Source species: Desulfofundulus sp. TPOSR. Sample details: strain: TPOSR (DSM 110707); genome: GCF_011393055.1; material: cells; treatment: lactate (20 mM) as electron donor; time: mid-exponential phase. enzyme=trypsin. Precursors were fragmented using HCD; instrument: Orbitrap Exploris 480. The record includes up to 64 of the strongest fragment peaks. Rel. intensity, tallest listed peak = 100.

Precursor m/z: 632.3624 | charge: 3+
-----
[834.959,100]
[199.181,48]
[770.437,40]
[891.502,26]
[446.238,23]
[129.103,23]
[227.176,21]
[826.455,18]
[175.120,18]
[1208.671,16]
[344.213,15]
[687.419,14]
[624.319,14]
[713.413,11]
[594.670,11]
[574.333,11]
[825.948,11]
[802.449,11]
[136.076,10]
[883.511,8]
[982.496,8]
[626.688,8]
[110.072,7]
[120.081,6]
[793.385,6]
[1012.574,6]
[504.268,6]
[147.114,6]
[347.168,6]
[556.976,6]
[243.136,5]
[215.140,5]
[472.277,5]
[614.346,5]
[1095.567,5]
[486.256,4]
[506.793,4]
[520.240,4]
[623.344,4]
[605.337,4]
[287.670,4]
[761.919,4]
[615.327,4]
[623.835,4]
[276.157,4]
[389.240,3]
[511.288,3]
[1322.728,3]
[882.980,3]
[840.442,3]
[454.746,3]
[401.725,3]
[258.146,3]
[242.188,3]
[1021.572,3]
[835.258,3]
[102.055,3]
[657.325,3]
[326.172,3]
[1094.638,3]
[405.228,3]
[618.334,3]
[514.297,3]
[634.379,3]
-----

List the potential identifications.
LLENGTRVPIDLKVGDR (99%)

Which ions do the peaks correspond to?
{"y1": 175.12, "y3": 347.17, "y4": 446.24, "y5": 574.33, "y5^2+": 287.67, "y6": 687.42, "y6^2+": 344.21, "y7": 802.45, "y7^2+": 401.73, "y9": 1012.57, "y9^2+": 506.79, "y11^2+": 634.38, "y13^2+": 713.41, "y14^2+": 770.44, "y15^2+": 834.96, "y15^3+": 556.98, "y16^2+": 891.50, "y16^3+": 594.67, "b2": 227.18, "b8": 883.51, "b11": 1208.67, "y10-17": 1094.64, "y14-17^2+": 761.92, "y15-18^2+": 825.95, "y15-17^2+": 826.46, "y16-17^2+": 882.98, "a2": 199.18, "p-17^3+": 626.69, "int LE-28": 215.14, "int LK": 242.19, "int LE": 243.14, "int PID": 326.17, "imm E": 102.06}